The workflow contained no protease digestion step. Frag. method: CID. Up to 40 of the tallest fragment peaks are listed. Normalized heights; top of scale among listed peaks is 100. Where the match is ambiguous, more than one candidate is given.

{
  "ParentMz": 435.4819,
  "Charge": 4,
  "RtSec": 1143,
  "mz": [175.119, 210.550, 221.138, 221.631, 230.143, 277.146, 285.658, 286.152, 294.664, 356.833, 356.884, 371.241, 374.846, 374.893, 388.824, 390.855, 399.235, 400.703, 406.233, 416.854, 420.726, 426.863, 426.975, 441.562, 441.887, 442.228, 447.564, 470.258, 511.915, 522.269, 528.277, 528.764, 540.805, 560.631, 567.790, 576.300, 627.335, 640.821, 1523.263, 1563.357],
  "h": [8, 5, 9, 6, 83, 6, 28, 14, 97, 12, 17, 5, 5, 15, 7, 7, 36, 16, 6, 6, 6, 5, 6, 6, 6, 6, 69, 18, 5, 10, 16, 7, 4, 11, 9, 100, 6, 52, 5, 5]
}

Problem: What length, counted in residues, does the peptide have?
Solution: Residues: 13.

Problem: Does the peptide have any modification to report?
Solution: Negative.

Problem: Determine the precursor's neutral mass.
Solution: A neutral mass of 1737.898 Da follows from (m/z − 1.00728) × 4.

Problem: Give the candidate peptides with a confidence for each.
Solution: RLEQRQQPDEQRR (0.99)

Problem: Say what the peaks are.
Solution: 175.119 is y1, 221.631 is y3-NH3 2+, 230.143 is y3 2+, 285.658 is y4-H2O 2+, 286.152 is y4-NH3 2+, 294.664 is y4 2+, 371.241 is a3, 399.235 is b3, 400.703 is y6 2+, 406.233 is b6 2+, 447.564 is y10 3+, 470.258 is b7 2+, 522.269 is b12 3+, 528.277 is y12 3+, 528.764 is y8 2+, 567.790 is b9-NH3 2+, 576.300 is b9 2+, 640.821 is b10 2+

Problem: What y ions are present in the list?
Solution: y1, y3, y4, y6, y8, y10 and y12.

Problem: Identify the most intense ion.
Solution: m/z 576.300, ion b9 2+, the first 9 residues (RLEQRQQPD), charge 2+.

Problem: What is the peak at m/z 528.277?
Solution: The peak at m/z 528.277 is y12 3+: the last 12 residues (LEQRQQPDEQRR), charge 3+.

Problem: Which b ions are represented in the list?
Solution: b3, b6, b7, b9, b10 and b12.